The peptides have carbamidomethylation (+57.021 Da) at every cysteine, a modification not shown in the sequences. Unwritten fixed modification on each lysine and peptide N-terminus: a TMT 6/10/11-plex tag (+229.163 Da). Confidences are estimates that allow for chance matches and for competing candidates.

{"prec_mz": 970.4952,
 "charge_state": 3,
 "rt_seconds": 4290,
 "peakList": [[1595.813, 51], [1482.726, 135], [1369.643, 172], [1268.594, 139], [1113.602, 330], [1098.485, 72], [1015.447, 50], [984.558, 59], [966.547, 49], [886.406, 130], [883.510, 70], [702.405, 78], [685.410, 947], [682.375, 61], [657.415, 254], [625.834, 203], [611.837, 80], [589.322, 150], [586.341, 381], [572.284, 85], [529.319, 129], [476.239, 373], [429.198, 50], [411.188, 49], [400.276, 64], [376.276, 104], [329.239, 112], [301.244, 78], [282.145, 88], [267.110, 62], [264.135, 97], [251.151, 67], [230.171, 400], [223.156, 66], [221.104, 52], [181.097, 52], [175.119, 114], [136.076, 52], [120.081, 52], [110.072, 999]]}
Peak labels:
y1 +R	175.119
y4 +YSF	572.284
y7 +GQE	886.406
y8 +E	1015.447
b1 +V	329.239
b2 +A	400.276
b3 +E	529.319
b4 +G	586.341
b5 +V	685.410
b7 +PT	883.510
b8 +T	984.558
b9 +E	1113.602
b10++ +H	625.834
b11++ +L	682.375
y9-CH4SO	1098.485
y11-CH4SO	1268.594
y12-CH4SO	1369.643
y13-CH4SO	1482.726
y14-CH4SO	1595.813
b8-H2O	966.547
a1	301.244
a5	657.415
int. HL-CO	223.156
int. HL	251.151
int. EH	267.110
int. PTTE	429.198
H immonium	110.072
F immonium	120.081
Y immonium	136.076
tag ion	230.171
Proposed sequence: VAEGVPTTEHLLTGLM[Oxidation]EGQEYSFR
Reliability: confident, 99%
Runners-up: none in contention
Mods: oxidation on M16; Theoretical neutral mass: 2908.4480 Da; Precursor error: +5.4 ppm; Matched intensity: 83%; Cleavages seen: 14 of 23; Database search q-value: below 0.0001; Protein match: Titin (Ttn, A2ASS6)

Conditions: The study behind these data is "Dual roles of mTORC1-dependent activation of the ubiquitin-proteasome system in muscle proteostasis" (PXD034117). The sample was obtained from Mus musculus. The sample: material: skeletal muscle. Peptides were generated by digestion with trypsin. For these measurements the instrument was Q Exactive HF.